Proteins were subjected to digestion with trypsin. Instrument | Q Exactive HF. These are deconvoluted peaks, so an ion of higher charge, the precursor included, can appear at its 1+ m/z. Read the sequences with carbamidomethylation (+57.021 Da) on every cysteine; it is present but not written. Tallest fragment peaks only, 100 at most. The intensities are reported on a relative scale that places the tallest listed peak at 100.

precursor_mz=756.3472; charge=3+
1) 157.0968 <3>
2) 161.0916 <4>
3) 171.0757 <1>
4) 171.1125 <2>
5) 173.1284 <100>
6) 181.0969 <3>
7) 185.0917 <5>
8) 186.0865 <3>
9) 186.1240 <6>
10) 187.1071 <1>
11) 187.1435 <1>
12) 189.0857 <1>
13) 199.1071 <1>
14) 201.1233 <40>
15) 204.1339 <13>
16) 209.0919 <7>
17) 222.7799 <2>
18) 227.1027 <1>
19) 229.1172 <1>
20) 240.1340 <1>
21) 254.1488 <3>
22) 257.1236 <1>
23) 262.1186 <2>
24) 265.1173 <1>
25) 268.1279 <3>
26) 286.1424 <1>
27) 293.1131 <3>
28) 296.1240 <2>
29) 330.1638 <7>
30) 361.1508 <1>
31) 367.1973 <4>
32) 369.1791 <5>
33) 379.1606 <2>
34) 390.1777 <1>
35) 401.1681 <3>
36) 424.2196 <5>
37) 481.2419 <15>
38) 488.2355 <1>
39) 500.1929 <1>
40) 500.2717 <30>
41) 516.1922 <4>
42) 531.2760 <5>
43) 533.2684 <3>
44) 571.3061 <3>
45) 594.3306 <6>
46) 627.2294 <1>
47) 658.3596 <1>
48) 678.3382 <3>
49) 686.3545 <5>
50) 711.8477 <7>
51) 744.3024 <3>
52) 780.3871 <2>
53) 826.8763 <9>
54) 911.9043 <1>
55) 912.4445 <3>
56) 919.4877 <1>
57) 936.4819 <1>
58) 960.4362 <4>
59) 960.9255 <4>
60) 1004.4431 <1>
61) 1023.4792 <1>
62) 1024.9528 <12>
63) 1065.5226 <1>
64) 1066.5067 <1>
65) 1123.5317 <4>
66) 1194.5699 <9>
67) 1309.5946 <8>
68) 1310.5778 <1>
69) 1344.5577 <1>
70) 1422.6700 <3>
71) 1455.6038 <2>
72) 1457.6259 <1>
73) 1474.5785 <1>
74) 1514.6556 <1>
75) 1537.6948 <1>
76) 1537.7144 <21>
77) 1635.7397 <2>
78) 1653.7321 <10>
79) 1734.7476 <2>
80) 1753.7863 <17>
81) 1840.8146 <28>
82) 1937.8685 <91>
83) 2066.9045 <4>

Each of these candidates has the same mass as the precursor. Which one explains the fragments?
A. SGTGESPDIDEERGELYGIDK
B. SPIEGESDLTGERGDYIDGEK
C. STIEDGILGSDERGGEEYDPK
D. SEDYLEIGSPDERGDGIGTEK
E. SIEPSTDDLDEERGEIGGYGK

The answer is E. b and y ions matched in the spectrum: 0 for A, 2 for B, 1 for C, 0 for D and 21 for E.

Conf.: 99%
Marked peaks:
ion	m/z
a2	173.1284
y18	1937.8685
b2	201.1233
y17	1840.8146
y14	1537.7144
y16	1753.7863
y5	481.2419
y2	204.1339
y19-H2O²⁺	1024.9528
y15²⁺	826.8763
y11	1194.5699
y12	1309.5946
internal-EP-H2O	209.0919
b3	330.1638
y13²⁺	711.8477
y6	594.3306
y2-H2O	186.1240
y4	424.2196
internal-PS	185.0917
y18-H2O²⁺	960.4362
y3	367.1973
y19	2066.9045
y18-NH3²⁺	960.9255
internal-PSTDD	516.1922
internal-ST-CO	161.0916
internal-PS-CO	157.0968
y13	1422.6700
y10²⁺	533.2684
internal-PSTD	401.1681
y15-NH3	1635.7397
y8	780.3871
internal-IG	171.1125
internal-ST-H2O	171.0757
internal-EP	227.1027
y17-H2O²⁺	911.9043
y10	1065.5226
y9	936.4819
internal-DL	229.1172
y2-NH3	187.1071
internal-ST	189.0857
internal-EP-CO	199.1071